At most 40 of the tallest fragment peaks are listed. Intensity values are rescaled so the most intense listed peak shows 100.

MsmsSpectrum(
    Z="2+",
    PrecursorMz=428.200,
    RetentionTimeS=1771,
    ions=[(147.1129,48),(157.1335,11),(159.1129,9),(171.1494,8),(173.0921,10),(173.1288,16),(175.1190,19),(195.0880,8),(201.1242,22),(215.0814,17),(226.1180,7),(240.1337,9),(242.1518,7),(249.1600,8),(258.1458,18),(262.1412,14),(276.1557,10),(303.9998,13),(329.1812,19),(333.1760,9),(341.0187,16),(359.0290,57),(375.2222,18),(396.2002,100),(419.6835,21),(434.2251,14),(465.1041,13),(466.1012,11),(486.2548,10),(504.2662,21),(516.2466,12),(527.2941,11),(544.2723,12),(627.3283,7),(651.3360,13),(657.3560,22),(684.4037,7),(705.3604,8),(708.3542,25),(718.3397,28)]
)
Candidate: M(+15.99)GFEVEK
Conf.: 99%
Mods: oxidation on M1; Calculated monoisotopic mass: 854.3844 Da; Intensity explained: 42%; Stretches of unproven order: none
Explained peaks: prec-CH4SO^2 at 396.2002 | y1 at 147.1129 | y6 at 708.3542 | prec-NH3^2 at 419.6835 | y4 at 504.2662 | y2-H2O at 258.1458 | y3 at 375.2222 | y5 at 651.3360 | b5-CH4SO at 516.2466 | y2 at 276.1557 | y4-H2O at 486.2548

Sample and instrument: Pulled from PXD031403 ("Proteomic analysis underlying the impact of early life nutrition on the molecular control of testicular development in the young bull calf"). Sample species: Bos taurus. Conditions of this sample: material: testes parenchyma. Proteins were subjected to digestion with trypsin. Fragment spectra were generated by HCD and measured on Q Exactive.